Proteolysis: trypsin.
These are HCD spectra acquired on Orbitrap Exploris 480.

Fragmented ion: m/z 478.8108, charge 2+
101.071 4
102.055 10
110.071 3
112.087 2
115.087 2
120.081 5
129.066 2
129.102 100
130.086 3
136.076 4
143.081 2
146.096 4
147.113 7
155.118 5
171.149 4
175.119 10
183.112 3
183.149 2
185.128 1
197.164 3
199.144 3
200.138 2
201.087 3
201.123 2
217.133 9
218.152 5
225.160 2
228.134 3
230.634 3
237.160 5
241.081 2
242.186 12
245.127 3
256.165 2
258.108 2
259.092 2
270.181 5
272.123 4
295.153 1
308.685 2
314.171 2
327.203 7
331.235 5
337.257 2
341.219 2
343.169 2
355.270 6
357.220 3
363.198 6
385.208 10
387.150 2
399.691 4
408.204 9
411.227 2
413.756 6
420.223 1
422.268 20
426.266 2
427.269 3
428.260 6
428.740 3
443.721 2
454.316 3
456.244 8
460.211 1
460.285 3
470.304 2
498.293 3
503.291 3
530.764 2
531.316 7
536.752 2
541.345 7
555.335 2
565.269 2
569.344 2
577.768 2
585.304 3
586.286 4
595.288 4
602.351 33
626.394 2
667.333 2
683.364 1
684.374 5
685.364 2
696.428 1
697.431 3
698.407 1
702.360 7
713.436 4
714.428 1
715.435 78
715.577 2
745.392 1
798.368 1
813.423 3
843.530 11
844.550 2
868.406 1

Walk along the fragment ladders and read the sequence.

Precursor m/z 478.8108, charge 2+, neutral mass 955.607 Da.

Reading the y ions from the C-terminus, with water plus a proton (19.018) as the start:
y1 147.113: +128.095 = K
y2 218.152: +71.039 = A
y3 331.235: +113.083 = L/I
y5 531.316: +200.081 = a gap (could be A + E, or C + P, in either order)
y6 602.351: +71.035 = A
y7 715.435: +113.084 = L/I
y8 843.530: +128.095 = K
Remaining mass between the last y ion and MH+: 113.08 = L/I

b series, read from the N-terminus, beginning at a proton (1.007):
b2 242.186: +241.179 = a gap (could be K + L/I, in either order)
b3 355.270: +113.084 = L/I
b(n) 626.394: +271.124 = a gap (could be D + R, in either order)
Beyond the last b ion, up to the whole peptide (MH+, less water): 312.21 = possibly R + R

So far the sequence reads LKLA[gap 200.081]LAK, with masses in place of the unread parts. Mass does not tell L from I, so L stands for either.

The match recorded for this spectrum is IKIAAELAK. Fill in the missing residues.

The gap of 200.081 is AE, calculated 200.080.
The whole peptide comes to 955.607 Da, against 955.607 measured.

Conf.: 99%
Peak assignments: 102.055 imm E, 129.102 y1-H2O, 130.086 y1-NH3, 147.113 y1, 200.138 y2-H2O, 201.123 y2-NH3, 218.152 y2, 225.160 b2-NH3, 242.186 b2, 256.165 IAA internal, 272.123 AAE internal, 314.171 AEL internal, 331.235 y3, 337.257 b3-H2O, 355.270 b3, 385.208 IAAE internal, 413.756 y8-NH3++, 422.268 y8++, 470.304 prec-NH3++, 531.316 y5, 602.351 y6, 626.394 b6, 697.431 y7-H2O, 698.407 y7-NH3, 715.435 y7, 843.530 y8